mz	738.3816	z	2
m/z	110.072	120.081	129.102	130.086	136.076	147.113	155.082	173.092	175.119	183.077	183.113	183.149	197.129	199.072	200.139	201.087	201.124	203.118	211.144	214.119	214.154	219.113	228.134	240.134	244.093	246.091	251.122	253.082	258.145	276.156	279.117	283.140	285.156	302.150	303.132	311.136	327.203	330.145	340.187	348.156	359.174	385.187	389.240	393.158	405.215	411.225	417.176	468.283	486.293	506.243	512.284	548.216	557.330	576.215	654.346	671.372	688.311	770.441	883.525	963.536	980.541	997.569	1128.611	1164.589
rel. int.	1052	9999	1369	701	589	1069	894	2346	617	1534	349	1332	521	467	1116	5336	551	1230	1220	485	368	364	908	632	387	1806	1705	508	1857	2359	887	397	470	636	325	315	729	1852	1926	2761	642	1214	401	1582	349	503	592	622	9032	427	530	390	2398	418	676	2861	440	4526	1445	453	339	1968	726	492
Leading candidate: EAFMNIVNAPIEK (secure)
Mods: none | Formula: C66H106N16O20S | Precursor error: -0.2 ppm | Matched intensity: 85% | Order taken from the database: E1-A2
Peak identities: 120.081 is Imm-F | 129.102 is y1-H2O | 130.086 is y1-NH3 | 147.113 is y1 | 173.092 is a2 | 183.077 is b2-H2O | 183.149 is int PI-CO | 200.139 is int NI-CO | 201.087 is b2 | 211.144 is int PI | 214.119 is int VN | 219.113 is int AF | 228.134 is int NI | 246.091 is int MN | 251.122 is int FM-CO | 258.145 is y2-H2O | 276.156 is y2 | 279.117 is int FM | 283.140 is int NAP | 285.156 is int VNA | 327.203 is int NIV | 330.145 is b3-H2O | 340.187 is int PIE | 348.156 is b3 | 359.174 is int MNI | 389.240 is y3 | 393.158 is int FMN | 411.225 is int APIE | 468.283 is y4-H2O | 486.293 is y4 | 506.243 is int FMNI | 557.330 is y5 | 576.215 is b5-NH3 | 654.346 is y6-NH3 | 671.372 is y6 | 688.311 is b6-H2O | 770.441 is y7 | 883.525 is y8 | 980.541 is y9-NH3 | 997.569 is y9 | 1128.611 is y10

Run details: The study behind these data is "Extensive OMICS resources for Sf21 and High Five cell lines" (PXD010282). Organisms in this study: Spodoptera frugiperda and Trichoplusia ni. Conditions of this sample: strain: Sf21; material: cells; extract: tryptic peptides, high pH reversed-phase prefractionated; method: MaxQuant Andromeda peak list, HCD FTMS. The sample was digested using trypsin. Fragment m/z values are singly charged equivalents where a charge could be assigned, and as recorded otherwise.